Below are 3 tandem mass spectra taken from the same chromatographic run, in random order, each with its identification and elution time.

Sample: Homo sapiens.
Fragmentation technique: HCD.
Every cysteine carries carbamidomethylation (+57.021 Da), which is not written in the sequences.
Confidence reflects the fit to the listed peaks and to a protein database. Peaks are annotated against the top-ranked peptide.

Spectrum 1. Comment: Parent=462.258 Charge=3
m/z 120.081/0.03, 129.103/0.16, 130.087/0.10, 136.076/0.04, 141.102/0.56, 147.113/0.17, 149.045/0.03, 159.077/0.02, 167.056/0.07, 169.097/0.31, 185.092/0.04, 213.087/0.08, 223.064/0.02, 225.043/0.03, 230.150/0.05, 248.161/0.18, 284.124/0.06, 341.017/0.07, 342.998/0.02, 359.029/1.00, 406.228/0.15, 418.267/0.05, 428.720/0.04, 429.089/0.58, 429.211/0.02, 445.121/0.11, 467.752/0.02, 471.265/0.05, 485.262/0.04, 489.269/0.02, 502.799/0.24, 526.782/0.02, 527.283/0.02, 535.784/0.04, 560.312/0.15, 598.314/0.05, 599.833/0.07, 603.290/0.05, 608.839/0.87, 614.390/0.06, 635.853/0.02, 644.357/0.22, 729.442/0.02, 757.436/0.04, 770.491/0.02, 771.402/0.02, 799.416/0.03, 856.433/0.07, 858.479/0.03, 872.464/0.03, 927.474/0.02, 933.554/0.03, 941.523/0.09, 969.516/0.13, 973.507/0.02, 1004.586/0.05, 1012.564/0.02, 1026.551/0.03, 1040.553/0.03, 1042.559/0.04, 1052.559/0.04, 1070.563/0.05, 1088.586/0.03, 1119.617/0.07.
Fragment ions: y1 +K (147.113); y2 +T (248.161); y4 +GL (418.267); y6 +PV (614.390); y7 +R (770.491); y8 +Y (933.554); y9 +A (1004.586); y9^2 (502.799); y10 +D (1119.617); y10^2 (560.312); y11^2 +P (608.839); y11^3 (406.228); y12^2 +A (644.357); b2 +PA (169.097); y1-H2O (129.103); y1-NH3 (130.087); y2-H2O (230.150); y11-H2O^2 (599.833); a2 (141.102); int. PD-CO (185.092); int. PD (213.087); int. APD (284.124); int. PDAYR (603.290); immonium Y (136.076)
Potential peptides:
1. PAPDAYRPVGLTK (prob. 0.99)
Recorded at 32.4 min

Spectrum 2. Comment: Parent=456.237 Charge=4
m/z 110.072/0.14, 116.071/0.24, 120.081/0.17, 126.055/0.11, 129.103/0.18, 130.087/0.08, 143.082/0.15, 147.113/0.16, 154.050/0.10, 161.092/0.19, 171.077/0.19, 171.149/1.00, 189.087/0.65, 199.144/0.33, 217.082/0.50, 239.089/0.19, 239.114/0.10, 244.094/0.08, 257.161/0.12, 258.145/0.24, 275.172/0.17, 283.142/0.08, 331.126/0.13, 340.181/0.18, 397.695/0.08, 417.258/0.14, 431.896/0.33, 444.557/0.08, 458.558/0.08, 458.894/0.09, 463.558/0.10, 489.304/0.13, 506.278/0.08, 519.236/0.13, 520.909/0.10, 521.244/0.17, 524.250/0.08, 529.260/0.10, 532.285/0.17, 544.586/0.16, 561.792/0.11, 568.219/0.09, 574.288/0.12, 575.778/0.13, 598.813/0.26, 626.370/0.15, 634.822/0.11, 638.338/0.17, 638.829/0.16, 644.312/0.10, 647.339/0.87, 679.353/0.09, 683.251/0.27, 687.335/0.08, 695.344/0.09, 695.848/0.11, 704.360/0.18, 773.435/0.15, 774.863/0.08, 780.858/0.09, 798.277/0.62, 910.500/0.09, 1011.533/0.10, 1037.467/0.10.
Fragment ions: y1 +K (147.113); y2 +Q (275.172); y4 +TI (489.304); y6 +FH (773.435); y8 +TH (1011.533); y8^2 (506.278); y10^2 +GQ (598.813); y11^2 +P (647.339); y11^3 (431.896); y12^2 +N (704.360); b2 +VV (199.144); b5 +SEN (529.260); y1-H2O (129.103); y1-NH3 (130.087); y2-H2O (257.161); y2-NH3 (258.145); y9-NH3^2 (561.792); y11-H2O^2 (638.338); y11-NH3^2 (638.829); y12-NH3^2 (695.848); a2 (171.149); int. SE-CO (189.087); int. SE (217.082); int. TH (239.114); int. EN (244.094); int. PGQ (283.142); int. SEN (331.126); int. PGQTH (521.244); immonium H (110.072); immonium F (120.081)
Potential peptides:
1. VVSENPGQTHFHTIQK (prob. 0.99)
Recorded at 27.9 min

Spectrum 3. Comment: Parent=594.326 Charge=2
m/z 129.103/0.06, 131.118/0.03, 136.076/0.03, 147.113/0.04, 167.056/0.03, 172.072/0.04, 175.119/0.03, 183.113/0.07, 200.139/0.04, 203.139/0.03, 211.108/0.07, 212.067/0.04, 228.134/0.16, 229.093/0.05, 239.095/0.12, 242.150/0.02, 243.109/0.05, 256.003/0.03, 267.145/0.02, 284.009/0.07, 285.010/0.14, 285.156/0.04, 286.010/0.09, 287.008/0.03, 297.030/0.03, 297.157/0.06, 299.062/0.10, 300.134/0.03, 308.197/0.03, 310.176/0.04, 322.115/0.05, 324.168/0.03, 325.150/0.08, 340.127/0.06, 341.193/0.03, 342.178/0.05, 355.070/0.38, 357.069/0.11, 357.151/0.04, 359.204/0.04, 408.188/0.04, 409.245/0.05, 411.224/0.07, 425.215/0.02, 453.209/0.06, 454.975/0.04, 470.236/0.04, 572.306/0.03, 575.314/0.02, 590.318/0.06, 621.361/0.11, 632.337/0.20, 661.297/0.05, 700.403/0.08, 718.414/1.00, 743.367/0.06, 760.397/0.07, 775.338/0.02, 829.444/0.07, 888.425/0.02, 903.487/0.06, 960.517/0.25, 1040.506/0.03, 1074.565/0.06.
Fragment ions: y1 +K (147.113); y2 +Y (310.176); y3 +T (411.224); y5 +PL (621.361); y6 +P (718.414); y8 +GQ (903.487); y9 +G (960.517); y10 +N (1074.565); b2 +LN (228.134); b3 +G (285.156); b4 +G (342.178); b5 +Q (470.236); y1-H2O (129.103); y6-H2O (700.403); y7-NH3 (829.444); b2-NH3 (211.108); b3-H2O (267.145); b4-H2O (324.168); b4-NH3 (325.150); b5-NH3 (453.209); b8-NH3 (760.397); a2 (200.139); int. NG (172.072); int. NGG (229.093); int. GGQ (243.109); int. PPL (308.197); int. NGGQ (357.151); int. PPLT (409.245); int. PPLTY (572.306); immonium Y (136.076)
Potential peptides:
1. LNGGQPPLTYK (prob. 0.99)
Recorded at 32.2 min